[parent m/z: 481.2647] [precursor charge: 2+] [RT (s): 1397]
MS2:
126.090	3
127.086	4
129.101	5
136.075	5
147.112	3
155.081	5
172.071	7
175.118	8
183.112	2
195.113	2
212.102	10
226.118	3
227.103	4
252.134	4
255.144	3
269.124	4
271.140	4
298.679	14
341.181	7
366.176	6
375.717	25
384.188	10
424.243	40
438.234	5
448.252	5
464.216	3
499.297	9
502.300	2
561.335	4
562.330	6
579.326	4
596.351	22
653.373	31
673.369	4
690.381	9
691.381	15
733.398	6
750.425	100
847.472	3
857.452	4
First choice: GGPPGPPINR
Certainty: firm
Modifications: none | Monoisotopic mass: 960.5141 Da | Explained intensity: 72% | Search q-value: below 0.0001 | From protein: Eukaryotic translation initiation factor 4 gamma 1 (Eif4g1, Q6NZJ6) | Observed mass: 960.515 Da | Order not shown by the fragments: P7-I8
Fragment matches:
175.118 y1
499.297 y4
596.351 y5
298.679 y5^2
653.373 y6
750.425 y7
375.717 y7^2
847.472 y8
424.243 y8^2
212.102 b3
366.176 b5
673.369 b8
579.326 y5-NH3
733.398 y7-NH3
127.086 internal GP-CO
155.081 internal GP
195.113 internal PP
252.134 internal GPP

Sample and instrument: Taxon: Mus musculus. The sample: material: liver; extract: carbamyl-lysine peptide immunoenrichment. The protease used was trypsin. The instrument was Orbitrap Fusion Lumos, and the fragmentation method was HCD.